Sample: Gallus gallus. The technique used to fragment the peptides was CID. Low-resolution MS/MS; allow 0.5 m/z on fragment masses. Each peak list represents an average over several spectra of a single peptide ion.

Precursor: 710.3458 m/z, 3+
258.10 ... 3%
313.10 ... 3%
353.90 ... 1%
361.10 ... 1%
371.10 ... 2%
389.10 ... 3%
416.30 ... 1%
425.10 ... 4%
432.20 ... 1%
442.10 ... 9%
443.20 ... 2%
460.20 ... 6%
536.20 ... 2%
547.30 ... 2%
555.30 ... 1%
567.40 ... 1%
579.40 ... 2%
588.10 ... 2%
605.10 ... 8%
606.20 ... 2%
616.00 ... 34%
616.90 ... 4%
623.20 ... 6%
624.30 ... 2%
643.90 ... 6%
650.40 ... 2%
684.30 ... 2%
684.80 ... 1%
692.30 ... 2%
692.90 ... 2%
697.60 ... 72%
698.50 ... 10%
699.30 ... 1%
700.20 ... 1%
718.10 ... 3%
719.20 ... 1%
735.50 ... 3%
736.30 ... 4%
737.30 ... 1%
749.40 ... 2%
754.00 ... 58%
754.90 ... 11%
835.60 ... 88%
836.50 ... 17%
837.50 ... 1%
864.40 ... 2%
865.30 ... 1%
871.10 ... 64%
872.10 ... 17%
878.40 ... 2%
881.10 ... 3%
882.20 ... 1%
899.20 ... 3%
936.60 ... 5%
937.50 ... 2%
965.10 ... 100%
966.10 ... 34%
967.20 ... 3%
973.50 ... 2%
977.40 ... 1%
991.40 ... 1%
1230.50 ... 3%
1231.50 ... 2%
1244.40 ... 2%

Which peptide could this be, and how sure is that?
- SIGMAYIYPC[Carbamidomethyl]PVDVMKER (prob. 0.99)

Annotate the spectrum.
mz,ion
258.10,b3
371.10,b4-H2O
389.10,b4
442.10,b5-H2O
443.20,b5-H2O 13C
460.20,b5
605.10,b6-H2O
606.20,b6-H2O 13C
616.00,y10²⁺
623.20,b6
624.30,b6 13C
697.60,y11²⁺
736.30,b7
737.30,b7 13C
754.00,y12²⁺
835.60,y13²⁺
871.10,y14²⁺
936.60,y15²⁺
965.10,y16²⁺
1230.50,y10
1231.50,y10 13C

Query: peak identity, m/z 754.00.
m/z 754.00: y12²⁺, the last 12 residues (IYPCPVDVMKER), charge 2+.

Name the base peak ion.
That peak, m/z 965.10, is y16²⁺: the last 16 residues (GMAYIYPCPVDVMKER), charge 2+.

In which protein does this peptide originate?
Vitellogenin-2 (VTG2, P02845), residues 195 to 212.

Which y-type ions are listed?
y10, y11, y12, y13, y14, y15 and y16.